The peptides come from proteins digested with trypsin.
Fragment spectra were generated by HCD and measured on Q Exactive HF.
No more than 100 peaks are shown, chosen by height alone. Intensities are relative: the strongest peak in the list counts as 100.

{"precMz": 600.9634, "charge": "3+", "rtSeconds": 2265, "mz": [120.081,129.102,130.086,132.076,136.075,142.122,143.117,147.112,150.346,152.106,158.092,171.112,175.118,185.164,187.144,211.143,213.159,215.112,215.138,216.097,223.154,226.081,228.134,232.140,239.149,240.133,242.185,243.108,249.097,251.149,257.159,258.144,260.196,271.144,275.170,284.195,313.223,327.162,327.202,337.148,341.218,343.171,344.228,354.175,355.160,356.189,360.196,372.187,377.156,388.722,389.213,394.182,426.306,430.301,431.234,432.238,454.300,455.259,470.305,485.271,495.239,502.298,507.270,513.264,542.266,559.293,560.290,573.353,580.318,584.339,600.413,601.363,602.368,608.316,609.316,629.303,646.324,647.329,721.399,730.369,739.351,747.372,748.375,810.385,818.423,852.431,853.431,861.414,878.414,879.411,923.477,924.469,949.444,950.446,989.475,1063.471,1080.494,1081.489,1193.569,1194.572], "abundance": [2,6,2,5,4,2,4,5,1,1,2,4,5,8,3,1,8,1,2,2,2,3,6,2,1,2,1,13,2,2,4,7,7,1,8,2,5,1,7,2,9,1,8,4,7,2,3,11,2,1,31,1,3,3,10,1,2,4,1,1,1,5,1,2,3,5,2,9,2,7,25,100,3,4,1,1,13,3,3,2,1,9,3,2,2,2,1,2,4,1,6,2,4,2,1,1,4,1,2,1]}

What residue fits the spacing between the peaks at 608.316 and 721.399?
The gap equals 113.083 and corresponds to leucine or isoleucine (L/I), which has a residue mass of 113.084.

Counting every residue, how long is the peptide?
A total of 16 residues.

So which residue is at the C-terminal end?
Arginine, written R.

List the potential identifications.
LTQQHLMAMTSQAQGR (0.99)

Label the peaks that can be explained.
[(646.324, "y6"), (431.234, "y4"), (747.372, "y7"), (923.477, "b8"), (559.293, "y5"), (175.118, "y1"), (949.444, "y9"), (608.316, "b5"), (878.414, "y8"), (1080.494, "y10"), (360.196, "y3"), (748.375, "y7 isotope"), (721.399, "b6"), (187.144, "a2"), (542.266, "y5-NH3"), (647.329, "y6 isotope"), (215.138, "b2"), (232.140, "y2"), (852.431, "b7"), (580.318, "a5"), (1193.569, "y11"), (158.092, "y1-NH3"), (950.446, "y9 isotope"), (853.431, "b7 isotope"), (879.411, "y8 isotope"), (609.316, "b5 isotope"), (432.238, "y4 isotope"), (215.112, "y2-NH3"), (1081.489, "y10 isotope"), (343.171, "y3-NH3"), (1194.572, "y11 isotope"), (1063.471, "y10-NH3"), (629.303, "y6-NH3"), (394.182, "internal-QQH")]